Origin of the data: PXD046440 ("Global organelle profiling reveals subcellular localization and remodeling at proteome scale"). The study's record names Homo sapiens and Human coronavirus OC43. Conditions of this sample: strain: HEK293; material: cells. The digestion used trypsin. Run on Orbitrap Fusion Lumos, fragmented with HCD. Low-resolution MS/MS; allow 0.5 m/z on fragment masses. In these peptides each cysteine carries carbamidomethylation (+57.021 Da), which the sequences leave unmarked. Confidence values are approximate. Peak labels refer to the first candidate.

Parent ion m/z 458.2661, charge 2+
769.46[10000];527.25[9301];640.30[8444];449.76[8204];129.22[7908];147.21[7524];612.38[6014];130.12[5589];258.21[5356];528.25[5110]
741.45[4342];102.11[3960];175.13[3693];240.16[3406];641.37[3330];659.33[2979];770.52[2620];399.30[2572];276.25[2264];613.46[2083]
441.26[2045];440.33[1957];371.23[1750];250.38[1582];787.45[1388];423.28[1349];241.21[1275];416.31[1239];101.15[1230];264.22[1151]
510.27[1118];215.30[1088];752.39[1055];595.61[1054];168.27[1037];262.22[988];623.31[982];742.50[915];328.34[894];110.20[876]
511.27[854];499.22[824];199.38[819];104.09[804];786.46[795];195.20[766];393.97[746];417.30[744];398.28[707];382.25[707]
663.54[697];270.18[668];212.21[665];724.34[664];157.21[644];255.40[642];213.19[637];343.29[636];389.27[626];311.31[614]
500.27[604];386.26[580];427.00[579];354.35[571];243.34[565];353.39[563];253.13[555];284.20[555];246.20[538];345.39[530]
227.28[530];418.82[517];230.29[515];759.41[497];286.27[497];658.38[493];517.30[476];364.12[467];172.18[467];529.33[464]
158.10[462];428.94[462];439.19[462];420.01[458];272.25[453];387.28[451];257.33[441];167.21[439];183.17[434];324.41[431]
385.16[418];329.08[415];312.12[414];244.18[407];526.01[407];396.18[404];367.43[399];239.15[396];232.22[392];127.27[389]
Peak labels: y1 +K at 147.21, y2 +E at 276.25, y3 +L at 389.27, y4 +Q at 517.30, y6 +LE at 759.41, b2 +RL at 270.18, b3 +E at 399.30, b4 +Q at 527.25, b5 +L at 640.30, b6 +E at 769.46, b2-NH3 at 253.13, b3-NH3 at 382.25, b4-NH3 at 510.27, b5-NH3 at 623.31, b6-NH3 at 752.39, a1 at 129.22, a3 or y3-H2O at 371.23, b5+i at 641.37, b6+i at 770.52
Hits: {"RLEQLEK": "85%", "something unlisted": "15%"}
Chemical formula: C39H70N12O13
Explained intensity: 38%
Measured neutral mass: 914.518 Da
Residues the ladder does not order: none